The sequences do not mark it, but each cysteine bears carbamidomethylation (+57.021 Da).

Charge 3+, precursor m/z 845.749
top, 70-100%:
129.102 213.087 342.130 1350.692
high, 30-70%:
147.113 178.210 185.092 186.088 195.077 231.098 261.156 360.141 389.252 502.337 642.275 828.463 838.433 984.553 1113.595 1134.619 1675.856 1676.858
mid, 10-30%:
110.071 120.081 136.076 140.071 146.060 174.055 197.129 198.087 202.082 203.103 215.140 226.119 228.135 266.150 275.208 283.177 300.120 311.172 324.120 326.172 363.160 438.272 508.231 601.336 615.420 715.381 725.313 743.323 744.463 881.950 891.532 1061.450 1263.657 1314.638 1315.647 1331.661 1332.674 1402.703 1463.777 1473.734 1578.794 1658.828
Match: ETEINANSPDISENEFELLKNK via the M+1 peak
ID confidence: 90%
Mods: none; Explained intensity: 59%; Bonds covered: 16 of 21
Ions assigned:
- 147.113: y1
- 261.156: y2
- 389.252: y3
- 502.337: y4
- 615.420: y5
- 744.463: y6
- 891.532: y7
- 1134.619: y9
- 1263.657: y10
- 1350.692: y11
- 1463.777: y12
- 1578.794: y13
- 1675.856: y14
- 838.433: y14++
- 881.950: y15++
- 231.098: b2
- 360.141: b3
- 129.102: y1-H2O
- 1332.674: y11-H2O
- 1658.828: y14-NH3
- 213.087: b2-H2O
- 342.130: b3-H2O
- 203.103: a2
- 185.092: SP internal
- 186.088: NA internal
- 202.082: NS internal
- 228.135: IN internal
- 300.120: SPD internal
- 326.172: PDI internal
- 120.081: immonium F
- 1676.858: y14 M+1

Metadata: The biological source of the sample is Borreliella burgdorferi. Sample details: run type: fraction series; strain: B31-5A4; extract: total proteome, high pH reversed-phase fractionation; fraction: fraction 10.